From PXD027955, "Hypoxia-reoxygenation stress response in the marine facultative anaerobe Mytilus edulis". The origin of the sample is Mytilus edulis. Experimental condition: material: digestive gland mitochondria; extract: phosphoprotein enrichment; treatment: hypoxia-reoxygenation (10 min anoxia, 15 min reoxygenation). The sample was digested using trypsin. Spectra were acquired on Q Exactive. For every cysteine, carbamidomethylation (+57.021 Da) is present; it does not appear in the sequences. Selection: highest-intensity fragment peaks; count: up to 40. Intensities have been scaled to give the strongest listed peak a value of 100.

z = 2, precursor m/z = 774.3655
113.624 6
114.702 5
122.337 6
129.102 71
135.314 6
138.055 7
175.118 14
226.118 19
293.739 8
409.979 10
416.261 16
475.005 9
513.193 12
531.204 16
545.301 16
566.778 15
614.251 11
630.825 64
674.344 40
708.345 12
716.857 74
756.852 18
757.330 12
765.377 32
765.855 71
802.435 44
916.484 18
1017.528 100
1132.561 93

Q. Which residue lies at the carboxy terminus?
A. R (arginine).

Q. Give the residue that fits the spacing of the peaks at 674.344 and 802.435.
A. gap=128.091; residue=lysine (K); residue mass=128.095

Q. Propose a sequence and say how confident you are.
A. DGDKDTNKEELQR
Certainty: 0.99

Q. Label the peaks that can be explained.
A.
* 175.118 = y1
* 416.261 = y3
* 513.193 = b5-18
* 531.204 = b5
* 545.301 = y4
* 566.778 = y9^2+
* 614.251 = b6-18
* 630.825 = y10^2+
* 674.344 = y5
* 708.345 = y12-17^2+
* 716.857 = y12^2+
* 765.855 = precursor-17^2+
* 802.435 = y6
* 916.484 = y7
* 1017.528 = y8
* 1132.561 = y9

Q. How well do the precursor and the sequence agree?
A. The error is -3.8 ppm, given a calculated m/z of 774.3684.